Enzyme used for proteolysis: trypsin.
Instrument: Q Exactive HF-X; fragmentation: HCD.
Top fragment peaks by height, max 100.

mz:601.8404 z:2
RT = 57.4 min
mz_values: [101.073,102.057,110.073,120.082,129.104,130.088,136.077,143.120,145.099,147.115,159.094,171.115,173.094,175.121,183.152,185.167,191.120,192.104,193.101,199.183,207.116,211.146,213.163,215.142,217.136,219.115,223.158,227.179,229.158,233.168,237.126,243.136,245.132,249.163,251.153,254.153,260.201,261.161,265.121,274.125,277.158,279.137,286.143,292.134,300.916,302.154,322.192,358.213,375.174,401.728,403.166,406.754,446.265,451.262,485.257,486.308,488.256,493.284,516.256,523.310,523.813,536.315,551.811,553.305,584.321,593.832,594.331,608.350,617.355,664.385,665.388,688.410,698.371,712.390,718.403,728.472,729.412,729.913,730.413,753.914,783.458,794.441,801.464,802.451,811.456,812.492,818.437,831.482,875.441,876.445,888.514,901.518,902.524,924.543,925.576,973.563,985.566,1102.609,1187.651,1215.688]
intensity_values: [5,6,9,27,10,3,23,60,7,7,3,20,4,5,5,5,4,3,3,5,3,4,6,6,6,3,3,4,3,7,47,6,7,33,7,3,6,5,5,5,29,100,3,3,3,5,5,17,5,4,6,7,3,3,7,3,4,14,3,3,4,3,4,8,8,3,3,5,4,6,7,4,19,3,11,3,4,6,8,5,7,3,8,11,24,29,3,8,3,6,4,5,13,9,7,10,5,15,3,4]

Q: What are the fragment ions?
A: 110.073: imm(H); 136.077: imm(Y); 223.158: a_2; 251.153: b_2; 279.137: y_2; 322.192: b_3; 485.257: b_4; 584.321: b_5; 698.371: b_6; 783.458: a_7; 811.456: b_7; 924.543: b_8

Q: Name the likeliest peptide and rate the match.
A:
1) HLAYVNLIPY (0.99)

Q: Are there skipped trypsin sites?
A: No site was missed.

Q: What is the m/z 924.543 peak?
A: At m/z 924.543: b_8, corresponding to the first 8 residues (HLAYVNLI), charge 1+.

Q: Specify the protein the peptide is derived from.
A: Probable dual-specificity RNA methyltransferase RlmN (rlmN, A0A2R7ZUG5, Carnobacterium divergens), residues 286 to 295; the same sequence is also encoded elsewhere (other genes: 1).

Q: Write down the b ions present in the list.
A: b2, b3, b4, b5, b6, b7 and b8.